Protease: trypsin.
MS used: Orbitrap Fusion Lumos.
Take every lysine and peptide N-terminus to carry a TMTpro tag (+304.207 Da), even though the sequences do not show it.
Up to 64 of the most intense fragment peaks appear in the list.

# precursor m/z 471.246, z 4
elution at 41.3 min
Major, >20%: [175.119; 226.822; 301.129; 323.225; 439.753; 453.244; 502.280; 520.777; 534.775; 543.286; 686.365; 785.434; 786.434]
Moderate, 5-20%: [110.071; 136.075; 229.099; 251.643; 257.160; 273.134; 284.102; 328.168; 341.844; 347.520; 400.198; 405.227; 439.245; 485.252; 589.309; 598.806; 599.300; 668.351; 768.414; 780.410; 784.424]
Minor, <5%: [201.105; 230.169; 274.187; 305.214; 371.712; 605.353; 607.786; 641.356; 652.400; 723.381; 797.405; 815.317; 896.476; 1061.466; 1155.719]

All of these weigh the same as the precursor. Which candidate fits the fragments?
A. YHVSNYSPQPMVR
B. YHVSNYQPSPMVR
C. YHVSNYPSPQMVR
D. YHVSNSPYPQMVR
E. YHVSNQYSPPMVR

The answer is B, YHVSNYQPSPMVR.

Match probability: 99%
Annotated peaks: 110.07 is imm H; 136.08 is imm Y; 175.12 is y1; 201.11 is internal-PM-CO; 229.10 is internal-PM; 251.64 is y4^2; 257.16 is y2-NH3; 274.19 is y2; 305.21 is tag ion; 328.17 is internal-PMV; 405.23 is y3; 453.24 is b5^2; 485.25 is y4-NH3; 502.28 is y4; 534.78 is b6^2; 589.31 is y5; 598.81 is b7^2; 668.35 is y6-H2O; 686.37 is y6